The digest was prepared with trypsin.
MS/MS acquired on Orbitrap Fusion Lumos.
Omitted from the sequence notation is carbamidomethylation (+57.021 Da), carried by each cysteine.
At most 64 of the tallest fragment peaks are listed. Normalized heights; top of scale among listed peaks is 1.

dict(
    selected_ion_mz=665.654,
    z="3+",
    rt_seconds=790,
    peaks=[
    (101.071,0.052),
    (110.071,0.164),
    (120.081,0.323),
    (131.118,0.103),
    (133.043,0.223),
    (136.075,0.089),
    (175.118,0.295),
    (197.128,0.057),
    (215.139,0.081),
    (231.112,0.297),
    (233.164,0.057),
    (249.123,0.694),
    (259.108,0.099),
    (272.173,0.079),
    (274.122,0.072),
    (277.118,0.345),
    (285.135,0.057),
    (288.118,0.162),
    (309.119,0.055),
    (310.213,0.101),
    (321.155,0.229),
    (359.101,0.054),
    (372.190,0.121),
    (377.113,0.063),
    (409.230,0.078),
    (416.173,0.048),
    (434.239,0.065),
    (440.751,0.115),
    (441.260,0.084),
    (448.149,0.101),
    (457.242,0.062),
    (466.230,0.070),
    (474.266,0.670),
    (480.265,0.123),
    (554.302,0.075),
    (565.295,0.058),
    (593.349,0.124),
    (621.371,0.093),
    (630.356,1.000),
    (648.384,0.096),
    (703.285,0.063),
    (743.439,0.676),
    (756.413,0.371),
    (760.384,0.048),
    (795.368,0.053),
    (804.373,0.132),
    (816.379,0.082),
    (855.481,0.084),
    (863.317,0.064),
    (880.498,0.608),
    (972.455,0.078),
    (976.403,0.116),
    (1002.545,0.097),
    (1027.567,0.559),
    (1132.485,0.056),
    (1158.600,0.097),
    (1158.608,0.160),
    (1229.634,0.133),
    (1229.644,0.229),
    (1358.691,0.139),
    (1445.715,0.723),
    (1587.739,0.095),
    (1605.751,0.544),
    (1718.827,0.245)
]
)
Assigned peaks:
| m/z | ion |
|---|---|
| 175.12 | y1 +R |
| 474.27 | y4 +PTT |
| 630.36 | y6 +GV |
| 743.44 | y7 +L |
| 880.50 | y8 +H |
| 440.75 | y8²⁺ |
| 1027.57 | y9 +F |
| 1158.61 | y10 +M |
| 1229.64 | y11 +A |
| 1358.69 | y12 +E |
| 1445.72 | y13 +S |
| 1605.75 | y14 +C |
| 1718.83 | y15 +L |
| 277.12 | b2 +EF |
| 457.24 | y4-NH3 |
| 1587.74 | y14-H2O |
| 259.11 | b2-H2O |
| 372.19 | b3-H2O |
| 249.12 | a2 |
| 197.13 | int(VP) |
| 274.12 | int(LC) |
| 285.14 | int(FH) |
| 288.12 | int(SEA) |
| 359.10 | int(CSE-H2O) |
| 377.11 | int(CSE) |
| 416.17 | int(MFH) |
| 448.15 | int(CSEA) |
| 110.07 | immonium H |
| 120.08 | immonium F |
| 133.04 | immonium C(cam) |
Interpretation: EFLCSEAMFHLGVPTTR (prob. 0.99)
PTMs: only the fixed ones; Explained intensity: 71%; Stretches of unproven order: E1-F2, G12-V13, P14-T16